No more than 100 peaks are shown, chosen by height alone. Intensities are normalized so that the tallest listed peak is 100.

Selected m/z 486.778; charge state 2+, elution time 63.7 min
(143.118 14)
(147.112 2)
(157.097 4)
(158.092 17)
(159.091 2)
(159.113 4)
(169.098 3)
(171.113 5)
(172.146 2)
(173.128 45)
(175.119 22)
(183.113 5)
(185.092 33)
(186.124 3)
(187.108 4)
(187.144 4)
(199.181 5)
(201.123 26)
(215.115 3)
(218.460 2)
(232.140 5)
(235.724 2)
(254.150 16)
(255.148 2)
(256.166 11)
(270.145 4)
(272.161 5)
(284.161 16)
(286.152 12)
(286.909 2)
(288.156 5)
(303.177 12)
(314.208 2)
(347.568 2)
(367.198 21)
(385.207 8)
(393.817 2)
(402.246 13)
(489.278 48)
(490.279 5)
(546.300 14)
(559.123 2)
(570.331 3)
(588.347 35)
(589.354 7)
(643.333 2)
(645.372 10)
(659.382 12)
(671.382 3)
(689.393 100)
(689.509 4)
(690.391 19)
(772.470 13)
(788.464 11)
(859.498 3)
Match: (ac)-AAVTVSVAGR (99%)
Modified residues: acetylation on the N-terminus | Chemical formula: C41H73N13O14 | Bonds covered: 9 of 9 | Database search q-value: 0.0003 | Neutral mass: 971.541 Da | Residues the ladder does not order: none
Assignments:
internal AV-CO	143.12
a2	157.10
y1-NH3	158.09
internal VS-CO	159.11
internal VS-H2O	169.10
internal AV	171.11
internal VT-CO	173.13
y1	175.12
internal VT-H2O	183.11
b2	185.09
internal VS	187.11
internal VT	201.12
y2-NH3	215.12
y2	232.14
internal AVT-H2O	254.15
a3	256.17
internal TVS-H2O	270.15
internal AVT	272.16
b3	284.16
y3-NH3	286.15
internal TVS	288.16
y3	303.18
b4-H2O	367.20
b4	385.21
y4	402.25
y5	489.28
y5 iso1	490.28
y6-H2O	570.33
y6	588.35
y6 iso1	589.35
y7-H2O	671.38
y7	689.39
y7 iso1	690.39
y8	788.46
y9	859.50

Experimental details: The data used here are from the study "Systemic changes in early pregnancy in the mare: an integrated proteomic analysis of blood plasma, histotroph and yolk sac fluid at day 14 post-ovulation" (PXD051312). Species sampled: Equus caballus. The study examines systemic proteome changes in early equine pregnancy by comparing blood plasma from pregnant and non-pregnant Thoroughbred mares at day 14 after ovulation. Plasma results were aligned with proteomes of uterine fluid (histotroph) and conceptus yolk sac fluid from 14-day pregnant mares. Peptides were produced with trypsin as the protease. Acquired with HCD fragmentation.